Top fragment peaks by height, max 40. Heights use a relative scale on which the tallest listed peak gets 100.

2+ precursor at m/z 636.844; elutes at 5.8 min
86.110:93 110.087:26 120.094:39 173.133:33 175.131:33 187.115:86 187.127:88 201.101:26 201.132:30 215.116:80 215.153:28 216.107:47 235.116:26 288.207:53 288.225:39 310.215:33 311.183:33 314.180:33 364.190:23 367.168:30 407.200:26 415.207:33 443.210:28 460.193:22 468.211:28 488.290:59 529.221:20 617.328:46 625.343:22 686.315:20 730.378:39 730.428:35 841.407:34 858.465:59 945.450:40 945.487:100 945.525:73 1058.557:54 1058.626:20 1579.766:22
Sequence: DVLSQLEAELR
Conf.: secure
Next best: none close
Mods: none; Elemental formula: C54H93N15O20; Calculated mass: 1271.6721 Da; Explained intensity: 33%; Observed mass: 1271.673 Da; Residues the ladder does not order: D1-V2, A8-E9, L10-R11
Annotation: a2 187.115, y2 288.207, b4 415.207, int(LEAE) 443.210, y4 488.290, y5 617.328, y6 730.428, y7 858.465, y8 945.487, y9 1058.557

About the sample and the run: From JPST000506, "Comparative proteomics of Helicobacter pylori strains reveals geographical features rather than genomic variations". Recorded for this sample: organism: Helicobacter pylori. Digest: trypsin.